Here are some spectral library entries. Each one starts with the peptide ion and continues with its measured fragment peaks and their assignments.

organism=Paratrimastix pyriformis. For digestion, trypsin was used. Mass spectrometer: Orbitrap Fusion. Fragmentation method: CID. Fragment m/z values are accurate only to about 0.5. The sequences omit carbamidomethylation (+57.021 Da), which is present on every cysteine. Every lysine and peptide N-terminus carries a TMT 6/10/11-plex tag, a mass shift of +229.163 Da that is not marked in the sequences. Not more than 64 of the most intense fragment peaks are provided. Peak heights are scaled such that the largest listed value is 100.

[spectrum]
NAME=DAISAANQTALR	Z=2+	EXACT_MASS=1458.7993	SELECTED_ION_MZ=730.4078
230.2 [7]
273.3 [7]
345.2 [38] b1
346.3 [11]
388.3 [15] a2
389.3 [5]
416.2 [42] b2
417.2 [16] b2 M+1
460.3 [5] y4
501.3 [15] a3
502.2 [5]
529.3 [42] b3
530.3 [22]
534.0 [7]
542.1 [6]
542.7 [18]
543.4 [5]
544.3 [6]
551.8 [9]
569.5 [6]
578.1 [8]
588.3 [4]
598.3 [7] b4-H2O
616.4 [16] b4
617.4 [11]
669.4 [7] b5-H2O
687.3 [15] b5
688.4 [13]
699.0 [13]
702.4 [9] y6
703.4 [5] y6 M+1
708.7 [28]
709.9 [7]
713.0 [8]
715.5 [5]
722.1 [100]
758.3 [12] b6
759.4 [14]
773.4 [15] y7
774.5 [10] y7 M+1
844.4 [13] y8
845.5 [14]
872.4 [8] b7
873.4 [8]
931.5 [46] y9
932.6 [64]
1000.4 [6] b8
1001.5 [9]
1044.6 [11] y10
1045.6 [27]
1102.6 [7]
1115.7 [18] y11
1116.7 [43]
1117.8 [5]
1173.7 [12]
1213.7 [5]
1231.0 [5]
1231.9 [15]
1286.8 [16]
1302.8 [14]
1303.7 [13]
1304.7 [25]
1305.8 [44]
1306.8 [22]
Probability: 0.99

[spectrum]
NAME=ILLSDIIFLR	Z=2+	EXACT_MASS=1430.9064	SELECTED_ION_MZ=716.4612
230.2 [17]
233.2 [2]
261.3 [2]
271.2 [3] y2-NH3
315.4 [13] a1
316.3 [2]
342.6 [2]
343.4 [27] b1
418.2 [5] y3-NH3
428.7 [4]
435.2 [2] y3
442.8 [2]
456.4 [19] b2
489.5 [2]
499.4 [4]
514.4 [2]
541.3 [3] a3
548.3 [3] y4
569.4 [20] b3
644.3 [2]
656.5 [4] b4
660.5 [2]
661.5 [100] y5
663.4 [2]
667.4 [2]
671.3 [3]
673.3 [2]
693.3 [3]
695.2 [2]
698.7 [2]
699.8 [14]
700.7 [2]
702.1 [2]
704.4 [3]
707.4 [7]
753.4 [2]
770.6 [7]
771.4 [91] b5
772.4 [6] b5 M+1
776.5 [4] y6
863.5 [18] y7
864.3 [2] y7 M+1
866.6 [2]
884.5 [25] b6
885.8 [2]
905.5 [2]
976.5 [27] y8
987.1 [3]
992.9 [2]
997.7 [20] b7
998.9 [2]
1089.8 [52] y9
1091.5 [2]
1144.8 [11] b8
1146.0 [2] b8 M+1
1202.7 [11]
1257.9 [7] b9
1259.8 [2]
1274.0 [5]
1275.0 [3]
1276.0 [3]
1276.9 [20]
1277.9 [19]
1278.8 [2]
Probability: 0.99

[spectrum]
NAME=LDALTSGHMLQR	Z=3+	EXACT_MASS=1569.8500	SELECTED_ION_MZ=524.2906
175.1 [5] y1
279.2 [68]
311.8 [5]
342.8 [41] y5(2+)
363.2 [7]
371.2 [19] y6(2+)
372.4 [12]
385.2 [18]
393.2 [5]
397.8 [7]
399.2 [6] y3-NH3
400.4 [8]
406.7 [8]
414.7 [28] y7(2+)
416.3 [34] y3
426.3 [17]
433.6 [10]
456.7 [8]
458.3 [33] b2
464.3 [6]
465.3 [30] y8(2+)
480.0 [5]
490.4 [6]
497.0 [10]
498.8 [37]
502.3 [5]
503.7 [19]
506.4 [6]
508.9 [5]
509.8 [17]
512.7 [84] b8(2+)
515.4 [14]
518.3 [79] prec-H2O(3+)
529.4 [20] b3 or y4-H2O
547.2 [48] y4
548.3 [12] y4 M+1
553.8 [9]
554.5 [7]
557.3 [16] y10(2+)
570.5 [9]
578.2 [18] b9(2+)
589.4 [7]
592.5 [6]
614.1 [6]
622.3 [18]
634.7 [12] b10(2+)
642.4 [42] b4
643.4 [10] b4 M+1
684.3 [20] y5
698.9 [21] b11(2+)
706.4 [5]
707.4 [6]
708.2 [6]
725.5 [8]
741.3 [23] y6
743.5 [13] b5
769.4 [100]
770.6 [6]
828.3 [16] y7
829.3 [6] y7 M+1
830.6 [8] b6
869.5 [6] b7-H2O
887.5 [24] b7
929.5 [10] y8
Probability: 0.99

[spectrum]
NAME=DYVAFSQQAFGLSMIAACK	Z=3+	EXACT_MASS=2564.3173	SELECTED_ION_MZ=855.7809
376.3 [17] y1
377.3 [3] y1 M+1
427.4 [5]
508.4 [3] b2
536.3 [65] y2
537.4 [15] y2 M+1
562.2 [2]
573.3 [3]
584.8 [4]
607.3 [84] y3 or b3
608.4 [23]
619.2 [3]
620.5 [32] b9(2+)
663.9 [3] y10(2+)
677.6 [3]
678.4 [61] y4 or b4
679.5 [23]
693.8 [7] b10(2+)
694.4 [11]
720.4 [3]
722.6 [31] b11(2+)
724.0 [3]
779.2 [49] b12(2+)
780.7 [2]
791.4 [29] y5
792.6 [15] y5 M+1
804.6 [3]
813.7 [33] b13-H2O(2+)
819.8 [7]
822.7 [22] b13(2+)
824.2 [2]
825.4 [20] b5
826.5 [8] b5 M+1
879.4 [54]
887.9 [3] b14(2+)
888.5 [5]
912.4 [2] b6
922.6 [11] y6
923.6 [4] y6 M+1
935.9 [7]
944.9 [90] y15(2+) or b15(2+)
971.7 [5]
980.5 [100]
1009.6 [13] y7
1010.8 [9] y7 M+1
1016.0 [57] b17(2+)
1017.2 [3]
1040.6 [4] b7
1041.6 [3] b7 M+1
1050.2 [2]
1095.9 [10] b18(2+)
1134.6 [3]
1168.7 [4] b8
1169.7 [4] b8 M+1
1179.8 [3] y9
1205.7 [4]
1239.8 [11] b9
1240.7 [6] b9 M+1
1386.8 [7] b10
1387.9 [7] b10 M+1
1444.0 [2]
1444.9 [2]
1556.9 [5] b12
1557.9 [6] b12 M+1
Probability: 0.99

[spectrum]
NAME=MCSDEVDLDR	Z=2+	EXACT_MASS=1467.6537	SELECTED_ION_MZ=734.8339
230.3 [10]
273.1 [5] y2-NH3
344.1 [6]
361.2 [13] b1
386.1 [7] y3-NH3
403.3 [89] y3
404.5 [3]
518.4 [6] y4
521.3 [6] b2
602.8 [4]
608.0 [7]
617.3 [22] y5
620.4 [4]
625.4 [5]
626.2 [3]
629.9 [5]
633.4 [4]
668.9 [5]
681.2 [7]
682.2 [4]
689.4 [10]
690.5 [4]
698.9 [4]
702.1 [6]
702.8 [17]
703.5 [18]
704.3 [5]
706.4 [5]
708.6 [6]
710.3 [3]
712.8 [5]
713.8 [14]
715.3 [4]
716.9 [18]
718.4 [4]
723.2 [100] b4
725.1 [3]
725.9 [50] prec-H2O(2+)
727.1 [5]
728.3 [7] y6-H2O
746.3 [42] y6
810.1 [4]
824.3 [10] a5
845.3 [5]
852.3 [32] b5
861.4 [7] y7
948.4 [8] y8
951.5 [29] b6
1066.4 [100] b7
1067.1 [23]
1068.0 [8]
1090.5 [4] y9-H2O
1091.6 [4]
1108.6 [23] y9
1179.6 [6] b8
1239.5 [6]
1294.7 [77] b9
1295.5 [9]
1296.5 [3]
1310.7 [6]
1311.8 [6]
1312.7 [12]
1313.6 [22]
1314.7 [16]
Probability: 0.99